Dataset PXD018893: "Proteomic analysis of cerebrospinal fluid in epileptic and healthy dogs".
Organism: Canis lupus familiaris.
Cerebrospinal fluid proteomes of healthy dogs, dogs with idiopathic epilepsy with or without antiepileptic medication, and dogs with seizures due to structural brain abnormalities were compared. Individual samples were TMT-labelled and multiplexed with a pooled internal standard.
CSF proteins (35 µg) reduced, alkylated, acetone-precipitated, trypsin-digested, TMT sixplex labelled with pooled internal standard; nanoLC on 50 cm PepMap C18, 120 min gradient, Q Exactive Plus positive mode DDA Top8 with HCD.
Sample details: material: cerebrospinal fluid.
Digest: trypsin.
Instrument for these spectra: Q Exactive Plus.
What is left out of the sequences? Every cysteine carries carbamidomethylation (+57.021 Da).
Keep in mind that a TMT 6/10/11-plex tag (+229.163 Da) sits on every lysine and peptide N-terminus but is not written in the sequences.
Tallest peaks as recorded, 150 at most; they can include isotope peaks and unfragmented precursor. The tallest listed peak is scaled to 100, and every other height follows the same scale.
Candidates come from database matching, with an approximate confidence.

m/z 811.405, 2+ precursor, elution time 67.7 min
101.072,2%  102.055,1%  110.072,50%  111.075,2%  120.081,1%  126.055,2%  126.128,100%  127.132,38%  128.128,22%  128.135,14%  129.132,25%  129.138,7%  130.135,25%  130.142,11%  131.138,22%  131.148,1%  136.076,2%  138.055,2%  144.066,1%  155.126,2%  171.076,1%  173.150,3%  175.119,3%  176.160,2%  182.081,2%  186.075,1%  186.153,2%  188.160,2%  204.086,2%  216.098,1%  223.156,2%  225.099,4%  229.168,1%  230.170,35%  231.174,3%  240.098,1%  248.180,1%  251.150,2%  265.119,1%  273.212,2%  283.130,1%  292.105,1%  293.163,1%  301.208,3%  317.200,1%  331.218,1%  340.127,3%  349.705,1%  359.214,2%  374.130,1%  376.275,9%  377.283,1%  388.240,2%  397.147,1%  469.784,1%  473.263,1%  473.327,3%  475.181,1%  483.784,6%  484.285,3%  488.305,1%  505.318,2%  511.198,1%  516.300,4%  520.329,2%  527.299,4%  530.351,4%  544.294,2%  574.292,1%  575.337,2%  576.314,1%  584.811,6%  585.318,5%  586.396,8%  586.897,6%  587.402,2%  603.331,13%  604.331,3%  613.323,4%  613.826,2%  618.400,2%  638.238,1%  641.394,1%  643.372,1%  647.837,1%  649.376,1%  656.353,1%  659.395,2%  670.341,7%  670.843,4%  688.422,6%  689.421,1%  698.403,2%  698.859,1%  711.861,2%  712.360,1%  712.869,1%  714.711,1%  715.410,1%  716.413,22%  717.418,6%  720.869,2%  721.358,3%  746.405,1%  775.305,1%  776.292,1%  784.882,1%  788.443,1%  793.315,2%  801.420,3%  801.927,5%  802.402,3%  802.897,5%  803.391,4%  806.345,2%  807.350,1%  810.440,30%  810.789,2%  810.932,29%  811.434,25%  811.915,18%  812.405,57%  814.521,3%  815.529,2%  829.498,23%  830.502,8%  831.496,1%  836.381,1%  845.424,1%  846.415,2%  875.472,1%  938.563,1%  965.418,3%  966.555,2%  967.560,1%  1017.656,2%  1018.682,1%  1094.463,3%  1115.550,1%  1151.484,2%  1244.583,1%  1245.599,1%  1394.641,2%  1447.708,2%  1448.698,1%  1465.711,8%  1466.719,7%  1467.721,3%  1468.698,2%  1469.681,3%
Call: ASQSLLHSDGNTY
Probability correct: 99%
Modifications: only the fixed ones
Theoretical neutral mass: 1620.7947 Da
Share of listed intensity explained: 62%
Bond coverage: 12 of 12
Measured neutral mass: 1620.795 Da
Order taken from the database: none
Peak annotations:
- 101.07: Q immonium
- 110.07: H immonium
- 111.08: H immonium M+1
- 126.13: tag reporter
- 127.13: tag reporter
- 128.13: tag reporter
- 128.14: tag reporter
- 129.13: tag reporter
- 129.14: tag reporter
- 130.14: tag reporter
- 130.14: tag reporter
- 131.14: tag reporter
- 131.15: tag reporter
- 136.08: Y immonium
- 182.08: y1
- 216.10: internal-SQ
- 223.16: internal-LH-CO
- 225.10: internal-HS
- 230.17: tag ion
- 231.17: tag ion M+1
- 251.15: internal-LH
- 265.12: y2-H2O
- 273.21: a1
- 283.13: y2
- 301.21: b1
- 340.13: internal-HSD
- 374.13: internal-SDGN
- 388.24: b2
- 397.15: internal-HSDG
- 483.78: b7++
- 484.29: b7++ M+1
- 488.31: a3
- 516.30: b3
- 527.30: b8++
- 575.34: a4
- 584.81: b9++
- 585.32: b9++ M+1
- 603.33: b4
- 604.33: b4 M+1
- 613.32: b10++
- 613.83: b10++ M+1
- 638.24: y6-H2O
- 670.34: b11++
- 670.84: b11++ M+1
- 688.42: a5
- 689.42: a5 M+1
- 698.40: b5-H2O
- 711.86: b12-H2O++
- 712.36: b12-H2O++ M+1
- 716.41: b5
- 717.42: b5 M+1
- 720.87: b12++
- 775.31: y7-H2O
- 776.29: y7-NH3
- 793.32: y7
- 802.40: parent-H2O++
- 802.90: parent-NH3++
- 829.50: b6
- 830.50: b6 M+1
- 938.56: a7
- 966.56: b7
- 967.56: b7 M+1